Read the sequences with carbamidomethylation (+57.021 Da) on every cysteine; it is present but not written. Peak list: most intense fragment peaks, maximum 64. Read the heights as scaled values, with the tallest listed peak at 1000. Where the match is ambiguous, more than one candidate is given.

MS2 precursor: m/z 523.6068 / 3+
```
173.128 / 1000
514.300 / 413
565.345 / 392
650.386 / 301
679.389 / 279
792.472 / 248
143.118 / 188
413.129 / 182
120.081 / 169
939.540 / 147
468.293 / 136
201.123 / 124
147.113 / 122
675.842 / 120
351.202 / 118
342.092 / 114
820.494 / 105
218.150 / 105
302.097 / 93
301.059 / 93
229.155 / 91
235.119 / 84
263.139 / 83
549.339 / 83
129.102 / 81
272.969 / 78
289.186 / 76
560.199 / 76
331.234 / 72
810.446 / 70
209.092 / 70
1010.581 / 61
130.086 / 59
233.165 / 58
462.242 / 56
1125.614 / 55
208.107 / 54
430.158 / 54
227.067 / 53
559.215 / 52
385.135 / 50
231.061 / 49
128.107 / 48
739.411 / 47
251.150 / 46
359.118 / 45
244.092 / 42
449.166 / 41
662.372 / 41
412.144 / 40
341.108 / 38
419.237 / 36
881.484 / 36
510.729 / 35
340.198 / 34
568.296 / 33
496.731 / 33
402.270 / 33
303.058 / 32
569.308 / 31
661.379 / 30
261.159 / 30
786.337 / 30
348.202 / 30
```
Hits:
1) SIQDDAFINPHLAK | 0.99
Chemical formula: C70H109N19O22 | Calculated monoisotopic mass: 1567.7995 Da | Precursor mass error: -0.6 ppm | Share of listed intensity explained: 58% | Cleavages seen: 11 of 13 | Source protein: Atypical kinase COQ8A, mitochondrial (COQ8A, Q8NI60) | Observed mass: 1567.799 Da
What each peak is: 147.113 [y1], 218.150 [y2], 331.234 [y3], 468.293 [y4], 565.345 [y5], 679.389 [y6], 340.198 [y6++], 792.472 [y7], 939.540 [y8], 1010.581 [y9], 1125.614 [y10], 201.123 [b2], 129.102 [y1-H2O], 130.086 [y1-NH3], 675.842 [y12-H2O++], 173.128 [a2], 231.061 [int. DD], 233.165 [int. FI-CO], 235.119 [int. PH], 244.092 [int. QD], 251.150 [int. HL], 261.159 [int. FI], 302.097 [int. DDA], 348.202 [int. PHL], 359.118 [int. QDD], 419.237 [int. PHLA], 430.158 [int. QDDA], 449.166 [int. DDAF], 462.242 [int. INPH], 120.081 [Imm-F]

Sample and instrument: The sample was prepared from Homo sapiens. MS2 fragmentation method: HCD.